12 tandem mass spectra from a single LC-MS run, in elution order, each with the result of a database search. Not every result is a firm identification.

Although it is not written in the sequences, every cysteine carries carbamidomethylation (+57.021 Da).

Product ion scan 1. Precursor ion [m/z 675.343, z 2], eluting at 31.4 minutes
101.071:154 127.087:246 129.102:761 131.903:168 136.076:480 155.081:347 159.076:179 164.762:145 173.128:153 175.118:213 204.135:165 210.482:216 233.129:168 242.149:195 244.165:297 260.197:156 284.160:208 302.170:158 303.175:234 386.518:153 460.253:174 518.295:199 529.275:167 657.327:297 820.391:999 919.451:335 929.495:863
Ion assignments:
101.071	imm Q
136.076	imm Y
175.118	y1
284.160	b3-H2O
302.170	b3
303.175	y2
529.275	y4
657.327	y6
820.391	y7
919.451	y8
Top candidate: TSLQVYAGPEQR as its M+1 isotope
Posterior probability: 80%
Alternatives: TSLQ(deam)VYAGPEQR (10%)
The 1 Da shift has two readings: isotope or deamidation.

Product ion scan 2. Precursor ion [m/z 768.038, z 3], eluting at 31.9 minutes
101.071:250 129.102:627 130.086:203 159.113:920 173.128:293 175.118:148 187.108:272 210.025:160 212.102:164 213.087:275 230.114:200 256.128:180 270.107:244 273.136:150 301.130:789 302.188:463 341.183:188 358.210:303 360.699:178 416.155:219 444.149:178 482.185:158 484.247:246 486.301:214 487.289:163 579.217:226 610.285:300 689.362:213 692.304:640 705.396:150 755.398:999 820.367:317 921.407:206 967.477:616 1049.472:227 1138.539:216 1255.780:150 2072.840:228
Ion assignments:
101.071	imm Q
129.102	y1-H2O
130.086	y1-NH3
212.102	int NP
213.087	int PD
230.114	int QT
270.107	int PDG
273.136	a2
301.130	b2
341.183	y3-NH3
358.210	y3
416.155	b3
482.185	int PDGPD
484.247	y9^2
486.301	y4
579.217	b4
610.285	b10^2
692.304	b5
755.398	y7
820.367	b6
921.407	b7
967.477	y9
1049.472	b8
1138.539	y11
Top candidate: YHDYLQTQIGNPDGPDKPNK as its M+2 isotope
Posterior probability: 99%
Calculated mass: 2299.0869 Da; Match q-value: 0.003

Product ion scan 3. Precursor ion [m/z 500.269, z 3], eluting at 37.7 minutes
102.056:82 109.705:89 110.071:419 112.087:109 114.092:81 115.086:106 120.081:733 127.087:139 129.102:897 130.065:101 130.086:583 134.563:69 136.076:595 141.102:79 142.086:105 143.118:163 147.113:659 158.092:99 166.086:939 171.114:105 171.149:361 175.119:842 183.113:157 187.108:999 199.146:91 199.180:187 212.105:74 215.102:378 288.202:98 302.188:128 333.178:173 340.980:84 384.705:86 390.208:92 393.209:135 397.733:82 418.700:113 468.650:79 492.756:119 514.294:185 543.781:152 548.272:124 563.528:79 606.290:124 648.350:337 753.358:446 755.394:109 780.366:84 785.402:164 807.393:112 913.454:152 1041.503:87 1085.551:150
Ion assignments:
110.071	imm H
112.087	imm R-NH3
158.092	y1-NH3
175.119	y1
187.108	a2
215.102	b2
288.202	y2
393.209	y6^2
492.756	y9^2
648.350	y5
785.402	y6
1085.551	y10
Top candidate: DVVVTAGAHCSLIR as its M+1 isotope
Posterior probability: 99%
Calculated mass: 1496.7769 Da; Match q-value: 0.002

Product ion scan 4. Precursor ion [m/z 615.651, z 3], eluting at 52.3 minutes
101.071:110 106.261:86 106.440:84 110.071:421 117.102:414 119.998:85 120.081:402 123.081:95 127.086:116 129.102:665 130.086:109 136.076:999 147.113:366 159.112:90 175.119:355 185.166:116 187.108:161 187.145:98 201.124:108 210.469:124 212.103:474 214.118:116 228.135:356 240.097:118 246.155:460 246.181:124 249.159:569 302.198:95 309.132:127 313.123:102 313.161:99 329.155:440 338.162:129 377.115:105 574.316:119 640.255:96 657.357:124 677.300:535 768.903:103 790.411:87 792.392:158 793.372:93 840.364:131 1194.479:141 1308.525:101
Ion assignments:
101.071	imm Q
110.071	imm H
120.081	imm F
129.102	y1-H2O
130.086	y1-NH3
147.113	y1
228.135	b2
246.181	y2
377.115	int M(ox)GGD
574.316	y6
657.357	y7-CH4SO
792.392	b7
Top candidate: VQQAVHEFLAM(ox)GGDVVK as its M+1 isotope
Posterior probability: 90%
Calculated mass: 1842.9298 Da; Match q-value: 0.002

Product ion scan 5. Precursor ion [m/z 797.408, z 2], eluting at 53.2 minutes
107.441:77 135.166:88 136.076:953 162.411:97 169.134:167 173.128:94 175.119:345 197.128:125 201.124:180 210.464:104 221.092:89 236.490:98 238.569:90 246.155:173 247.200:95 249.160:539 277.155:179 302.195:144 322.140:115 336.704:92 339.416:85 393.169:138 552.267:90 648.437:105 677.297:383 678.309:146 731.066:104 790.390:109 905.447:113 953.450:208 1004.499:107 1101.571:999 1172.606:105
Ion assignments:
136.076	imm Y
169.134	int PV-CO
173.128	a2
175.119	y1
197.128	int PV
201.124	b2
221.092	int GY
322.140	int TGY
905.447	y7
1101.571	y9
1172.606	y10
Top candidate: VTGYAPVQSETVWR as its M+1 isotope
Posterior probability: 90%
Calculated mass: 1591.7995 Da; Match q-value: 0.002

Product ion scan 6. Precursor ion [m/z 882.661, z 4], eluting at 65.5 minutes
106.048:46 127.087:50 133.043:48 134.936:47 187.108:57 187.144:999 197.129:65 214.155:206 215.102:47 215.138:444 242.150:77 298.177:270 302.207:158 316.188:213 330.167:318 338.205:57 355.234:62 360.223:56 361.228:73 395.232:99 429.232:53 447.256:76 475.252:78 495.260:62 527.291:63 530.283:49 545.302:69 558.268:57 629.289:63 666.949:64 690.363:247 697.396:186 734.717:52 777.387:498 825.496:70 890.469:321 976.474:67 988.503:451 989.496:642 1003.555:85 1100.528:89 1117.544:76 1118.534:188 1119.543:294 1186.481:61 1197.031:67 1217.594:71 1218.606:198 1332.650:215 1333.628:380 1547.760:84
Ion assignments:
133.043	imm C(cam)
214.155	a2
242.150	b2
338.205	b3-NH3
355.234	b3
395.232	b4-NH3
697.396	y6
825.496	y7
Top candidate: QLIGACAEAGVAAAIDGHSGCM(ox)GQDEDKPNTPIR as its M+2 isotope
Posterior probability: 60%

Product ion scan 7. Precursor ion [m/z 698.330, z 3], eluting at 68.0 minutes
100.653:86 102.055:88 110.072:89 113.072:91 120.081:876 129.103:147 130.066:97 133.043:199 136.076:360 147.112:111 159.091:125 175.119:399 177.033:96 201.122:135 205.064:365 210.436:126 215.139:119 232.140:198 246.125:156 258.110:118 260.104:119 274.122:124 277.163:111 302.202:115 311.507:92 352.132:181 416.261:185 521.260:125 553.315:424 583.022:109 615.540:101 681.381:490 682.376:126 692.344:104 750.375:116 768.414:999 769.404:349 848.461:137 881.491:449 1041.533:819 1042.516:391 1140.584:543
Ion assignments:
102.055	imm E
110.072	imm H
120.081	imm F
133.043	imm C(cam)
175.119	y1
201.122	int LS
205.064	b2
232.140	y2
246.125	int CL-CO
258.110	int QE
260.104	int VC
274.122	int CL
277.163	y5^2
352.132	b3
416.261	y4
521.260	y10^2
553.315	y5
681.381	y7
768.414	y8
881.491	y9
1041.533	y10
1140.584	y11
Top candidate: M(ox)GFNDQEIVCLSGAHALGR as its M+2 isotope
Posterior probability: 95%
Calculated mass: 2089.9673 Da; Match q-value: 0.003

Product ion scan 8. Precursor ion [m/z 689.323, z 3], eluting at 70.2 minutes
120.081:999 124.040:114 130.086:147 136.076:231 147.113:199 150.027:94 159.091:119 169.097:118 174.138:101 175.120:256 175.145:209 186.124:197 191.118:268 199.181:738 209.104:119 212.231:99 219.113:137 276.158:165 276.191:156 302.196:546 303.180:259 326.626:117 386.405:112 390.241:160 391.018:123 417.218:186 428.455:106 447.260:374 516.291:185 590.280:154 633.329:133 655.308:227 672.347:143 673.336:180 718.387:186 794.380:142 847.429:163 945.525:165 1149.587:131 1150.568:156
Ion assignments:
120.081	imm F
136.076	imm Y
175.120	y1
303.180	y2
417.218	y4
516.291	y5
718.387	b6
794.380	y7
847.429	b7
Top candidate: YRIDGIEFEM(ox)YDVGGQR as its M+2 isotope
Posterior probability: 90%
Calculated mass: 2062.9418 Da; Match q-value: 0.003

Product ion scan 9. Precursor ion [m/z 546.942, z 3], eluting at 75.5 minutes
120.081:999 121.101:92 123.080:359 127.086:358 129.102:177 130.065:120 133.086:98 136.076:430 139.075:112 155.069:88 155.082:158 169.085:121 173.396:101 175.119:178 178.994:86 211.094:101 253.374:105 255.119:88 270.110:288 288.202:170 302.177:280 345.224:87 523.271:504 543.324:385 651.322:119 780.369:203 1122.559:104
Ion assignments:
120.081	imm F
127.086	a2
155.082	b2
175.119	y1
270.110	b3
523.271	y4
651.322	y5
780.369	y6
Top candidate: GPDFVDLLEQPHNR as its M+2 isotope
Posterior probability: 90%
Calculated mass: 1635.8005 Da; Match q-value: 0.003

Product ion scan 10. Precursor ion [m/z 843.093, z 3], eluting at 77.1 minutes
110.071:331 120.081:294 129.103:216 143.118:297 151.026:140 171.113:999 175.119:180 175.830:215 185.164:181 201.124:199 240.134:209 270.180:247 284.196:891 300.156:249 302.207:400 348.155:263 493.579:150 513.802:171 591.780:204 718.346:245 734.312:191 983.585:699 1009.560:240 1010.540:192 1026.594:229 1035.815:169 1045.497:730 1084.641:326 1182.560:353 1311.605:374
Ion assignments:
110.071	imm H
143.118	a2
171.113	b2
175.119	y1
270.180	int GIV
284.196	b3
591.780	y12^2
718.346	y7
1045.497	y11
1182.560	y12
1311.605	y13
Top candidate: LGIVSDITGM(ox)VIEHGGNVGESQAAR as its M+1 isotope
Posterior probability: 90%
Calculated mass: 2525.2544 Da; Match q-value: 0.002

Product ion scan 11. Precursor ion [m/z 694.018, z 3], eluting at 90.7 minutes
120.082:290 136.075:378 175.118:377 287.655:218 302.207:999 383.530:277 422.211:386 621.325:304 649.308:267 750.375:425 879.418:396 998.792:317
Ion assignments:
120.082	imm F
175.118	y1
422.211	b7^2
649.308	b5
750.375	y6
879.418	y7
Top candidate: WHPDIPPVASVEEGEIFR as its M+2 isotope
Posterior probability: 90%
Calculated mass: 2077.0269 Da; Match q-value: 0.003

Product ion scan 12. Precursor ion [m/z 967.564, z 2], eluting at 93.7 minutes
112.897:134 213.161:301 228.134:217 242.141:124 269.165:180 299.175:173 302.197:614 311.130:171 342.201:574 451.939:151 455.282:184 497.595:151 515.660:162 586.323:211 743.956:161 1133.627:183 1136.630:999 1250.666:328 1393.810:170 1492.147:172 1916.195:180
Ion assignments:
228.134	b2
299.175	b3
586.323	y5
1393.810	y14
Top candidate: VQAAGLPVIIAGGLSPENVK as its M+1 isotope
Posterior probability: 60%

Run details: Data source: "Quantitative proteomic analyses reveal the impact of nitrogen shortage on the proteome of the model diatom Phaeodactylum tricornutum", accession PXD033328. Species sampled: Phaeodactylum tricornutum. Sample details: strain: Pt1 CCMP2561; material: cells; time: 7 days. Enzyme used for proteolysis: trypsin. The fragmentation method was HCD, and the measurements were made on Q Exactive HF.